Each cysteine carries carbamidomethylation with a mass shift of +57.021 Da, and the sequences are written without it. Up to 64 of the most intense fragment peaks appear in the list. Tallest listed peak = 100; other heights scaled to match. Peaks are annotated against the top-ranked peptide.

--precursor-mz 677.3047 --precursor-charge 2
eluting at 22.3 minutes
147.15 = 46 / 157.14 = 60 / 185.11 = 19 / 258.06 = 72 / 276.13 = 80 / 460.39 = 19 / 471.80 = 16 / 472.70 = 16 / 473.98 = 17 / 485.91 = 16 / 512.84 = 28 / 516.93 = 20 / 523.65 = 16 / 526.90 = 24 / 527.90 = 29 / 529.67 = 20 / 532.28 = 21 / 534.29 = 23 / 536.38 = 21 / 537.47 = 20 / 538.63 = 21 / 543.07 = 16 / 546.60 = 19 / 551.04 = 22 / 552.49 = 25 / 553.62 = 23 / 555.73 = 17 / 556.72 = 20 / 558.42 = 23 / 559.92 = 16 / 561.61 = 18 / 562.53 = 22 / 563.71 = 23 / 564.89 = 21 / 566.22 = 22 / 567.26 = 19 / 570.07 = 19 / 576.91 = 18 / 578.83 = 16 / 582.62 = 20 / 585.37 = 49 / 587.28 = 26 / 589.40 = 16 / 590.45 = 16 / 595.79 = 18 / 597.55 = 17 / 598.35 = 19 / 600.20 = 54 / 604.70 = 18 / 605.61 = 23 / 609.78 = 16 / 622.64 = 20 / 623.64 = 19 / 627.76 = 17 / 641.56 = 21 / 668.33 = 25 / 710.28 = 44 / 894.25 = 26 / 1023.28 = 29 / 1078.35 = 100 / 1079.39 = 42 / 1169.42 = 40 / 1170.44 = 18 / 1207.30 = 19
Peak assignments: y1 +K 147.15; y9 1078.35; b10 1207.30; b2-H2O 258.06; b5-NH3 598.35; y2 or b2 276.13; precursor-H2O++ 668.33; y9 M+1 1079.39
ID: QFPLEESSCEK
Posterior probability: 60%
Runners-up: another sequence or form [40%]
Observed mass: 1352.595 Da

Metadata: The proteins were cleaved with trypsin. Instrument: Orbitrap Fusion (fragmentation by HCD). Fragment masses are of low resolution, good to about 0.5 m/z.